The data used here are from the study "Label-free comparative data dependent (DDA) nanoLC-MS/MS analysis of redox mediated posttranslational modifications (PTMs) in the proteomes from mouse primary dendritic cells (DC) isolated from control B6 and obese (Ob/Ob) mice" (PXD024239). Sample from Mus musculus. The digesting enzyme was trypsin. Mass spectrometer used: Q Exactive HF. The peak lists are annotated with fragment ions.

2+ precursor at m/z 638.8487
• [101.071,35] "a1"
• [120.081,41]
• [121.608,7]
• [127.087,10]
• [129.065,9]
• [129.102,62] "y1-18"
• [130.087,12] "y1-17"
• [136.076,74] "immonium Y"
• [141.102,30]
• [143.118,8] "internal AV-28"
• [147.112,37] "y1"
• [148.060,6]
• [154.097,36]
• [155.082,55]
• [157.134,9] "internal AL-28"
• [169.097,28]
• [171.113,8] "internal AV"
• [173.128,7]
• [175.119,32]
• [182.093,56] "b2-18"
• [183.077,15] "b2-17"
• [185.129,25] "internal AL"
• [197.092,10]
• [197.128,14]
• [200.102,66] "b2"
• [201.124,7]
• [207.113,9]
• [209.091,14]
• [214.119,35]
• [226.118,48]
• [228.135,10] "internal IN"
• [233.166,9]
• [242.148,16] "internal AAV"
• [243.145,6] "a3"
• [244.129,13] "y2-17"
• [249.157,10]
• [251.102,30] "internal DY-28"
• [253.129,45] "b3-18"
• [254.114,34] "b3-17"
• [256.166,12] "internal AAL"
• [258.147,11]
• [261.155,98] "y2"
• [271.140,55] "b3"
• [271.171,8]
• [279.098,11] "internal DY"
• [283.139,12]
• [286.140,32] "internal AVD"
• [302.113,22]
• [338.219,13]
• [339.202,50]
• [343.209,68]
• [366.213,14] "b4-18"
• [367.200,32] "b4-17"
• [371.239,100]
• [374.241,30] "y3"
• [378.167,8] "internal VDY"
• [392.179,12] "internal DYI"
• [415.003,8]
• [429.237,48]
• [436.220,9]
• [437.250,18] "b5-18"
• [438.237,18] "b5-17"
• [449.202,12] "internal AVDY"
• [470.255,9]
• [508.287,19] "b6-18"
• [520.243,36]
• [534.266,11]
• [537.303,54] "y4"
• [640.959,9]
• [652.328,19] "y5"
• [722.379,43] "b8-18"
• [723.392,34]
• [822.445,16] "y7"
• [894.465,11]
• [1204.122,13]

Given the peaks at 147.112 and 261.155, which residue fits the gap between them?
Peak-to-peak difference 114.043; matches asparagine (N), residue mass 114.043.

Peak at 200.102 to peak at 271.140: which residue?
The observed gap, 71.038, agrees with the residue mass of alanine (A), 71.037.

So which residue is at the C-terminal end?
Lysine, K.

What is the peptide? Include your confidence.
QAALAAVDYINK
ID confidence: 99%
Other contenders: none close

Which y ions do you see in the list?
y1, y2, y3, y4, y5 and y7.